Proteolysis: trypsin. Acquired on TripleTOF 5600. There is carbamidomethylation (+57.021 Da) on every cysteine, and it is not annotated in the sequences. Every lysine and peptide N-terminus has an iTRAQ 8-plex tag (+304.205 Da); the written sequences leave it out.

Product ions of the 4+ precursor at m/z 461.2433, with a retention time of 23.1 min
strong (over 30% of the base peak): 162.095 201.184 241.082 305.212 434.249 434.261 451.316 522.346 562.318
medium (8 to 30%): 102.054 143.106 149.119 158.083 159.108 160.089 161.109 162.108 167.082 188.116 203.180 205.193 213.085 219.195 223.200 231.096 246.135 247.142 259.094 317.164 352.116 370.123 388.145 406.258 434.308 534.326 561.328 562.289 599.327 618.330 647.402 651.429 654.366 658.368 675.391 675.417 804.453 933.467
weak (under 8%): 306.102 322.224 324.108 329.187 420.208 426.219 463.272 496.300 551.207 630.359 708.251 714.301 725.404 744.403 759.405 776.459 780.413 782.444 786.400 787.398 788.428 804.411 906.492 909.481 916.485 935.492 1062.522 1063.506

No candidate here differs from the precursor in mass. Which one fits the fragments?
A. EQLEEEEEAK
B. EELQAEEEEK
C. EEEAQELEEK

The answer is A, EQLEEEEEAK. Ion matches (b and y): 9 for A, 3 for B and 2 for C.

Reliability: 0.99
Marked peaks: 102.054 imm(E); 305.212 tag ion; 406.258 a1+; 434.261 b1+; 451.316 y1+; 522.346 y2+; 534.326 a2+; 562.318 b2+; 647.402 a3+; 658.368 b3-NH3+; 675.391 b3+; 804.453 b4+; 909.481 y5+; 933.467 b5+; 1062.522 b6+